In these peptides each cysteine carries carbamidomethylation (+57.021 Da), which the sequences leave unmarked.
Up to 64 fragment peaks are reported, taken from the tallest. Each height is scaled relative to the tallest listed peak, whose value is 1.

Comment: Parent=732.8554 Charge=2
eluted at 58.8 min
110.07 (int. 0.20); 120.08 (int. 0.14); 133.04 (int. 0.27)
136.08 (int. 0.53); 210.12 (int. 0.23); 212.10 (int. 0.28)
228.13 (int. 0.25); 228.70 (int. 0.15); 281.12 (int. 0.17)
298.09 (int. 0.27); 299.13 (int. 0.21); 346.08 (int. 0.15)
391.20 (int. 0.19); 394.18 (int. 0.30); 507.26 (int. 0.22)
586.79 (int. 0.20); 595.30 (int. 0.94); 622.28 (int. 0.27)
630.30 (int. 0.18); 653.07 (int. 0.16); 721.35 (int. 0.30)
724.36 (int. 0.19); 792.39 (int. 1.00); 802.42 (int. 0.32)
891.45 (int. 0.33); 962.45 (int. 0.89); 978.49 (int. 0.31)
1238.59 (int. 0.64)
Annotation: 133.04 = immonium C(cam), 212.10 = internal-PN, 281.12 = internal-SPN-H2O, 299.13 = internal-SPN, 394.18 = y3, 507.26 = y4, 586.79 = y11-NH3²⁺, 595.30 = y11²⁺, 622.28 = y5, 630.30 = y12-NH3²⁺, 721.35 = y6, 792.39 = y7, 891.45 = y8, 978.49 = y9
Candidates:
#1 TSSPNSVAVDICSK 99%
Modified residues: only the fixed ones
Elemental formula: C59H101N17O24S
Calculated mass: 1463.6926 Da
Error: +2.5 ppm
Share of listed intensity explained: 54%
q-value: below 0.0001
Organism: Mus musculus
Neutral mass: 1463.696 Da
Residues the ladder does not order: T1-S3, P4-N5, C12-K14

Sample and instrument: The sample derives from Mus musculus. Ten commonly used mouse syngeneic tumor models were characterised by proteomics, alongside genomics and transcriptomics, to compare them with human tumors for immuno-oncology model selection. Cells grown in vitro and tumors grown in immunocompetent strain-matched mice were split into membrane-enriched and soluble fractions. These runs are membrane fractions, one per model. Sample conditions: strain: EMT6; tumor type: breast cancer; extract: membrane-enriched fraction. Protease used: trypsin. Precursors were fragmented using HCD; instrument: Q Exactive.